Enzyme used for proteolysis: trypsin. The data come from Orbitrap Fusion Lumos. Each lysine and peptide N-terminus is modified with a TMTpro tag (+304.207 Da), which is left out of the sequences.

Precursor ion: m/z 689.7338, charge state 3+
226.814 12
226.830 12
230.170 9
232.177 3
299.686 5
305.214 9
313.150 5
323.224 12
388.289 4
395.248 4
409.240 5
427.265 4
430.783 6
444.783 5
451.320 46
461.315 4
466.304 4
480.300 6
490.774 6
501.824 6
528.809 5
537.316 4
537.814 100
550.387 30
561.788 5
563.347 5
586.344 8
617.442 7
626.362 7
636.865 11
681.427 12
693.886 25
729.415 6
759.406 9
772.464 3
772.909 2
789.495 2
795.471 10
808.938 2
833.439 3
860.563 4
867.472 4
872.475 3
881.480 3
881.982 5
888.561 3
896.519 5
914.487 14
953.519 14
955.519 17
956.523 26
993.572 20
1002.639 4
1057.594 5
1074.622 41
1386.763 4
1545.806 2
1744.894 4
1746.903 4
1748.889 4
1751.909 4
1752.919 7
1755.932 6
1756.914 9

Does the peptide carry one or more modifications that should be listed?
No reportable modification.

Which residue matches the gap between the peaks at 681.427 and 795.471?
A gap of 114.044 fits asparagine (N), residue mass 114.043.

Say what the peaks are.
305.214 tag ion, 313.150 int. PTN, 395.248 b5++, 444.783 b6++, 451.320 y1, 461.315 b1, 480.300 b7++, 528.809 b8-H2O++, 537.814 b8++, 550.387 y2, 586.344 b9++, 636.865 b10++, 681.427 y3, 693.886 b11++, 759.406 b12++, 772.464 b5-NH3, 789.495 b5, 795.471 y4, 808.938 b13++, 860.563 a6, 888.561 b6, 896.519 y5, 993.572 y6, 1057.594 b8-NH3, 1074.622 b8, 1386.763 b11

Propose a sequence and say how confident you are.
RAGVTVADPTNMVK
Est. probability: 99%

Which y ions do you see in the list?
y1, y2, y3, y4, y5 and y6.

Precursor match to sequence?
That is an error of -0.4 ppm, since the calculated m/z is 689.7341.

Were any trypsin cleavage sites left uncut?
Yes; the enzyme missed 1, after R1.